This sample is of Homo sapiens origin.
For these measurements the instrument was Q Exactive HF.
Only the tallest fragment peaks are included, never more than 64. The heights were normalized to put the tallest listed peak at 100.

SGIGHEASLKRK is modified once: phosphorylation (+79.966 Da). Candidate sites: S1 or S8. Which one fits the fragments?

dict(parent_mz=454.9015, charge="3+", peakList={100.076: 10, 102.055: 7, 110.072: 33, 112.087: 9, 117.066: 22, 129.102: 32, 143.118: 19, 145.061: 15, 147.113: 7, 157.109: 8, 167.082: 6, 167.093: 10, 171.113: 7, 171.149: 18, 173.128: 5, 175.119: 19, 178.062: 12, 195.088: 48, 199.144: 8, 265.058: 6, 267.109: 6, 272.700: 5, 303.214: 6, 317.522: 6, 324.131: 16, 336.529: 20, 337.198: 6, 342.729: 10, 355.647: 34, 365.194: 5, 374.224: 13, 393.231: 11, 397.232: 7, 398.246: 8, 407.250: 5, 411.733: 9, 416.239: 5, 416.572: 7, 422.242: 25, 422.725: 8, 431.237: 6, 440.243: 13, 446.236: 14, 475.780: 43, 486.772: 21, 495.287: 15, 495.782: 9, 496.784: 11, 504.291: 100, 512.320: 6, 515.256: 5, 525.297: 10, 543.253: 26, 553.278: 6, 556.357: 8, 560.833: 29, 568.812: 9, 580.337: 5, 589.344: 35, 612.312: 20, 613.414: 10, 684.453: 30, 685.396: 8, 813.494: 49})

When tested against b2+ at 145.061 and y9++ at 553.278, the placement at S8 holds and the placement at S1 does not. S8 bears the modification, and the peptide is SGIGHEAS(ph)LKRK.

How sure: 99%
Assignments: y1+ = 147.113, y2+ = 303.214, y4++ = 272.700, y9++ = 553.278, b2+ = 145.061, y1-H2O+ = 129.102, y5-H3PO4+ = 613.414, y6-H3PO4+ = 684.453, y6-H3PO4++ = 342.729, y7-H3PO4+ = 813.494, y7-H3PO4++ = 407.250, y8-H3PO4++ = 475.780, y9-H3PO4++ = 504.291, y10-H3PO4++ = 560.833, y11-H3PO4++ = 589.344, a2+ = 117.066, parent-H3PO4+++ = 422.242, internal GI-CO = 143.118, internal GH-CO = 167.093, internal GI = 171.113, internal GH = 195.088, internal HE = 267.109, internal GHE = 324.131, internal GIGH = 365.194, imm E = 102.055, imm H = 110.072, imm R-NH3 = 112.087